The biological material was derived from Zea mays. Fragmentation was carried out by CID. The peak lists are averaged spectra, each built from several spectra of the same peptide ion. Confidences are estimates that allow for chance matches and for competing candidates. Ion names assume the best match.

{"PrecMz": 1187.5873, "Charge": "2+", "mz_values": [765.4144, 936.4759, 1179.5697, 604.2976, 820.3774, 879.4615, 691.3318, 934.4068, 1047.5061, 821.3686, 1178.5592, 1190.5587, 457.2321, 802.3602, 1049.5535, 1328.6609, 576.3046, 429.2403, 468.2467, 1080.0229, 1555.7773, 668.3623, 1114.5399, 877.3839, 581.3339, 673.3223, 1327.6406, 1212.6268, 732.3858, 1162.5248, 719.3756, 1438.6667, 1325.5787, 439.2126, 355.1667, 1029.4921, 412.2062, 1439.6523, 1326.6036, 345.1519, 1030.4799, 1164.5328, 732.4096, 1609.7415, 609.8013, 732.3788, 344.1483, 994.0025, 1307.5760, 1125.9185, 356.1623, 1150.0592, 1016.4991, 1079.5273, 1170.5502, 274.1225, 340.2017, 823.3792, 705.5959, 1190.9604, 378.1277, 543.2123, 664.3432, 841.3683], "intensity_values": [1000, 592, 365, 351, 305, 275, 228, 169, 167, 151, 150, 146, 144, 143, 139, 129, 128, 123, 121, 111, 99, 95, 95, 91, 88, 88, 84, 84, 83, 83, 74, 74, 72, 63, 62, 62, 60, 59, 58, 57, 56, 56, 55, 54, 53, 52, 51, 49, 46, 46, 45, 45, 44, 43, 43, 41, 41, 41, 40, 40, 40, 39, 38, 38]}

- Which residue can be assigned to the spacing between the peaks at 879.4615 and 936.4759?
  The match is glycine (G): gap 57.0144, residue mass 57.0215.

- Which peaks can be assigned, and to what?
  344.1483 b4
355.1667 y3
412.2062 internal NPSL
429.2403 a5
439.2126 b5-H2O
457.2321 b5
468.2467 y4
576.3046 a6
581.3339 y5
604.2976 b6
668.3623 y6
673.3223 b7-H2O
691.3318 b7
765.4144 y7
802.3602 b8-H2O
820.3774 b8
821.3686 b8 iso1
877.3839 b9
879.4615 y8
934.4068 b10
936.4759 y9
1029.4921 b11-H2O
1030.4799 b11-NH3
1047.5061 b11
1049.5535 y10
1080.0229 y20++
1114.5399 b22++
1162.5248 b12
1178.5592 parent-H2O++
1212.6268 y11
1307.5760 b13-H2O
1325.5787 b13
1326.6036 b13 iso1
1327.6406 y12
1328.6609 y12 iso1
1438.6667 b14
1439.6523 b14 iso1
1609.7415 b16

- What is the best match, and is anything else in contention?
  AGSQIFSEGGLDYLGNPSLIHAQ
Estimated confidence: confident, 99%

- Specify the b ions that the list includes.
  b4, b5, b6, b7, b8, b9, b10, b11, b12, b13, b14, b16 and b22.

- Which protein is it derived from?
  Chlorophyll a-b binding protein M9, chloroplastic (CAB-M9, P27497), residues 133 to 155; the same sequence is also encoded elsewhere (other genes: 2).